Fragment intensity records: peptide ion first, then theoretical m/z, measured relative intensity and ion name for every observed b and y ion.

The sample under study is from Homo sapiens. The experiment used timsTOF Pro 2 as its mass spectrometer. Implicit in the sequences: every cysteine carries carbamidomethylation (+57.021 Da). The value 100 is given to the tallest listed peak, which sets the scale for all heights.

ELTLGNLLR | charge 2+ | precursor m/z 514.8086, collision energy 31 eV
344.1816 30 b3+
572.3515 100 y5+
685.4355 25 y6+
786.4832 45 y7+
899.5673 20 y8+

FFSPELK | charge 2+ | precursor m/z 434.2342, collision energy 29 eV
260.1969 39 y2+
295.1441 43 b2+
389.2395 23 y3+
486.2922 43 y4+
573.3243 100 y5+
720.3926 34 y6+

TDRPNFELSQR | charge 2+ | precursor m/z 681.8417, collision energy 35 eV
503.2936 55 y4+
860.3897 72 b7+
973.4738 46 b8+
990.5003 100 y8+
1188.5643 49 b10+

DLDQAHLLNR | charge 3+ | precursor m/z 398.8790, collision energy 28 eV
229.1183 90 b2+
326.6981 55 y5++
340.6536 80 b6++
402.2459 51 y3+
510.7591 47 b9++
515.3300 100 y4+
543.2409 55 b5+
652.3889 42 y5+

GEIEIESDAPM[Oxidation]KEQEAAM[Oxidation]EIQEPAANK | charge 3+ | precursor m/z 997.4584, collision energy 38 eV
609.2952 85 y11++
629.3253 79 y6+
757.3839 80 y7+
870.4680 59 y8+
996.4323 17 b18++
1217.5830 41 y11+
1246.0461 100 b22++
1417.6627 57 y13+

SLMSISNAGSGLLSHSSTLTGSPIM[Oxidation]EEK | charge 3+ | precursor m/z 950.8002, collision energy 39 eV
332.1638 66 b3+
333.1624 52 y5++
405.1980 100 y3+
419.1959 62 b4+
532.2800 54 b5+
619.3120 36 b6+
665.3174 67 y5+
762.3702 34 y6+
766.8667 62 y14++
804.3920 46 b8+
861.4135 52 b9+
906.4237 24 y8+
922.4645 67 b19++
923.4667 96 y17++
948.4455 34 b10+
951.9775 42 y18++
972.9884 48 b20++
995.4935 34 y19++
1005.4670 25 b11+
1007.4714 42 y9+
1024.0043 41 y20++
1116.5443 69 y22++
1160.0603 72 y23++
1260.1183 39 y25++

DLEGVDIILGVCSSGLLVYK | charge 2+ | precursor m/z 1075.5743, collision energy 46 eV
229.1183 88 b2+
310.1761 100 y2+
409.2445 100 y3+
415.1823 78 b4+
514.2507 87 b5+
522.3286 65 y4+
629.2777 79 b6+
692.4341 59 y6+
742.3618 56 b7+
779.4662 49 y7+
855.4458 41 b8+
866.4982 52 y8+
968.5299 77 b9+
1025.5514 47 b10+
1026.5288 26 y9+
1124.6198 60 b11+
1125.5973 64 y10+
1182.6188 49 y11+
1295.7028 50 y12+
1371.6825 40 b13+
1521.8710 38 y14+

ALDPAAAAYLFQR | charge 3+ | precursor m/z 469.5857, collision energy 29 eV
303.1775 38 y2+
450.2459 47 y3+
468.2453 46 b5+
554.3009 64 y10++
563.3300 100 y4+
610.3195 33 b7+
681.3566 32 b8+
726.3933 37 y5+
797.4305 26 y6+
844.4199 33 b9+
868.4676 3 y7+
939.5047 21 y8+
1010.5418 35 y9+